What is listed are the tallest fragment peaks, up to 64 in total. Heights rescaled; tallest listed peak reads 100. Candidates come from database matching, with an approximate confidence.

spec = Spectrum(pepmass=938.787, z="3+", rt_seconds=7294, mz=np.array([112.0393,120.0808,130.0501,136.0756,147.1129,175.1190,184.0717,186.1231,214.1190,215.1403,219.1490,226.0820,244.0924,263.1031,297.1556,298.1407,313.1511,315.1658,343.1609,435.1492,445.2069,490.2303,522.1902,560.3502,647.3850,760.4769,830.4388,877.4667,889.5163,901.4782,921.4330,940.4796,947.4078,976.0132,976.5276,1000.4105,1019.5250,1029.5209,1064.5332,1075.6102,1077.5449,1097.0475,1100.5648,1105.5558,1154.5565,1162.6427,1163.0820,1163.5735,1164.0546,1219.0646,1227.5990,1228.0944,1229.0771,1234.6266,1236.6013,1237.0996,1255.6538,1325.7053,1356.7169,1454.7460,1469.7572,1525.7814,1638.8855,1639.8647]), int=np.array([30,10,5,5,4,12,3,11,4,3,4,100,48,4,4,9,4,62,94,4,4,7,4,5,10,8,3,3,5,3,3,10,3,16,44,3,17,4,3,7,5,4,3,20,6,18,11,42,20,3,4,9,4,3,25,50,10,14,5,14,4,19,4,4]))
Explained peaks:
226.0820	b2-H2O+
343.1609	b3+
315.1658	a3+
1237.0996	y23++ isotope
244.0924	b2+
976.5276	y9+
1236.6013	y23++
1105.5558	y21++
1525.7814	y14+
1162.6427	y11+
1019.5250	y19++
976.0132	y18++
1325.7053	y12+
1454.7460	y13+
175.1190	y1+
186.1231	int NV-CO
647.3850	y6+
120.0808	imm F
1228.0944	y23-NH3++
760.4769	y7+
490.2303	b4+
1075.6102	y10+
1154.5565	y22-NH3++
130.0501	b1+
560.3502	y5+
136.0756	imm Y
889.5163	y8+
313.1511	int PTN
435.1492	int FDGD
214.1190	int NV
1638.8855	y15+
263.1031	int FD
1227.5990	y23-H2O++
1097.0475	y21-NH3++
Top candidate: [Acetyl]-SNVFDGDSPTNLAEYSVSELSGSIKR
P(correct): 0.99
Modifications: acetylation on the N-terminus | Formula: C120H188N32O46 | Measured neutral mass: 2813.339 Da | Order not shown by the fragments: G6-D7, P9-N11, G22-K25

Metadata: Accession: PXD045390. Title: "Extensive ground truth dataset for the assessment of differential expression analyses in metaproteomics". Enzyme used for proteolysis: trypsin. The measurements used Orbitrap Exploris 480 as the mass spectrometer and HCD for fragmentation.